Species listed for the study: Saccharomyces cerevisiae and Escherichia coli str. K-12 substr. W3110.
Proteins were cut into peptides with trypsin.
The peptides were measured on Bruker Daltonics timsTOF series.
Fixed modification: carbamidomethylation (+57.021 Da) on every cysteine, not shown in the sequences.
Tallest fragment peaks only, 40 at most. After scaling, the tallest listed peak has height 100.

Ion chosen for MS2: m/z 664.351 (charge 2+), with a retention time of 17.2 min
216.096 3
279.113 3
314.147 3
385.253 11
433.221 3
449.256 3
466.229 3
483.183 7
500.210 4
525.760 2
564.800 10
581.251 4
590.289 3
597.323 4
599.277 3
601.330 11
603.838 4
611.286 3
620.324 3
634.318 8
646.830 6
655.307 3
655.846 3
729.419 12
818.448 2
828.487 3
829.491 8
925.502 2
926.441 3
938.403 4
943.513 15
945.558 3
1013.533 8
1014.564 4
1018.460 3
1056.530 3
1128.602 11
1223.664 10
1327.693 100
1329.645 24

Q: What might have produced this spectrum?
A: AQNADVKTDIPR
Estimated confidence: 99%

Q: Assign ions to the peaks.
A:
314.147 b3+
385.253 y3+
483.183 b5-NH3+
500.210 b5+
564.800 y10++
599.277 b6+
601.330 y5+
620.324 y11-NH3++
655.846 precursor-NH3++
729.419 y6+
828.487 y7+
925.502 y8-H2O+
943.513 y8+
1014.564 y9+
1056.530 b10+
1128.602 y10+
1327.693 precursor+